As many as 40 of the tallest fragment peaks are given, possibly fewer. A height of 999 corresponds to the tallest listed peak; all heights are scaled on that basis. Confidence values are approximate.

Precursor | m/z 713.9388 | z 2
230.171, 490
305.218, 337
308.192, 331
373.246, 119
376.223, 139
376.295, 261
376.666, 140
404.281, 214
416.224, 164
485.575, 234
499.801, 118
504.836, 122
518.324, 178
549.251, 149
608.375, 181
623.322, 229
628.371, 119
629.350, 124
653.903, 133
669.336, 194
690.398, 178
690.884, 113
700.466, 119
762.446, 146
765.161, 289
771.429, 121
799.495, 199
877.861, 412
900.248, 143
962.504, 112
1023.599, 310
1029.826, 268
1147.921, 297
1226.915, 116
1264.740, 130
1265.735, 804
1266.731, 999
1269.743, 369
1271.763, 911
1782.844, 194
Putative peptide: (+304.21)-VGGPLAVLGPSR
Certainty: 90%
Competing matches: -
Mods: a TMTpro tag on the N-terminus | Elemental formula: C58[13C]7H112N16[15N]2O17 | Calculated monoisotopic mass: 1425.8628 Da | Precursor error: +0.1 ppm | Cleavages seen: 4 of 11 | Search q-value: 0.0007 | From protein: SH2B adapter protein 1 (SH2B1, Q9NRF2) | Location: 113-124 | Order taken from the database: P4-A6, V7-L8, G9-R12
Fragment annotation:
416.224	y(4)
628.371	y(6) +VL
1023.599	y(11)
404.281	b(1) +(+304.21)-V
518.324	b(3) +GG
799.495	b(6) +PLA

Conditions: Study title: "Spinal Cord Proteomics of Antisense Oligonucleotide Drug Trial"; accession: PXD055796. The sample derives from Homo sapiens. Sample conditions: run type: fraction series; material: spinal cord tissue; extract: high-pH reversed-phase peptide fraction; fraction: 23. Proteins were digested with trypsin. Instrument and fragmentation method: Orbitrap Astral, HCD.